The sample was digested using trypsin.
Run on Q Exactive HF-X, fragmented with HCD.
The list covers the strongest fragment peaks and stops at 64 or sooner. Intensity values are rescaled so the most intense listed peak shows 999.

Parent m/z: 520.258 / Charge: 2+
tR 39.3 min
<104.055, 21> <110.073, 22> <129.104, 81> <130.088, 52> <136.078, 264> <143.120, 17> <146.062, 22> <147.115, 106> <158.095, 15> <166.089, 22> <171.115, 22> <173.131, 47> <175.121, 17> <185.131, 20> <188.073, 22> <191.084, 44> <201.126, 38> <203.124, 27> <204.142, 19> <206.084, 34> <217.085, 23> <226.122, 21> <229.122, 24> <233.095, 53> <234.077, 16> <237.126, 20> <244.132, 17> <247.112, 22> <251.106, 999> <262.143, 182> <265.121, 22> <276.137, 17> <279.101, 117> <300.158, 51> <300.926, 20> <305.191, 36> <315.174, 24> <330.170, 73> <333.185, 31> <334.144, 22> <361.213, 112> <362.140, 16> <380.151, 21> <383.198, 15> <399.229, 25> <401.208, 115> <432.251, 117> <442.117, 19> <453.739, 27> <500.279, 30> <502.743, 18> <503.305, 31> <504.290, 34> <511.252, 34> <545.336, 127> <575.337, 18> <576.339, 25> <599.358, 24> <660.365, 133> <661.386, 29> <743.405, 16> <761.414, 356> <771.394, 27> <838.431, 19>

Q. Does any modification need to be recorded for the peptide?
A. No modifications to list.

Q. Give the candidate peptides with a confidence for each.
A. DYTDLAVDK
Match probability: 99%

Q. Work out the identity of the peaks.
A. 251.106 a2, 761.414 y7, 136.078 imm(Y), 262.143 y2, 660.365 y6, 545.336 y5, 432.251 y4, 279.101 b2, 401.208 internal-TDLA, 361.213 y3, 147.115 y1, 129.104 y1-H2O, 330.170 internal-TDL, 130.088 y1-NH3, 300.158 internal-DLA, 201.126 internal-DL-CO, 511.252 prec-H2O^2, 453.739 y8-H2O^2, 399.229 internal-DLAV, 229.122 internal-DL, 217.085 internal-TD, 171.115 internal-AV, 247.112 internal-YT-H2O, 265.121 internal-YT, 380.151 b3, 237.126 internal-YT-CO, 185.131 internal-LA, 244.132 y2-H2O, 143.120 internal-AV-CO, 743.405 y7-H2O, 362.140 b3-H2O

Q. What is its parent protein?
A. YtxH domain-containing protein (RAK27_06805, A0AAW9K207, Carnobacterium maltaromaticum), residues 50 to 58.

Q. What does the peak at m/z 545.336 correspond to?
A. The signal at m/z 545.336 is annotated y5: the last 5 residues (LAVDK), charge 1+.

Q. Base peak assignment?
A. It is a2 at m/z 251.106: the first 2 residues (DY), charge 1+, minus CO.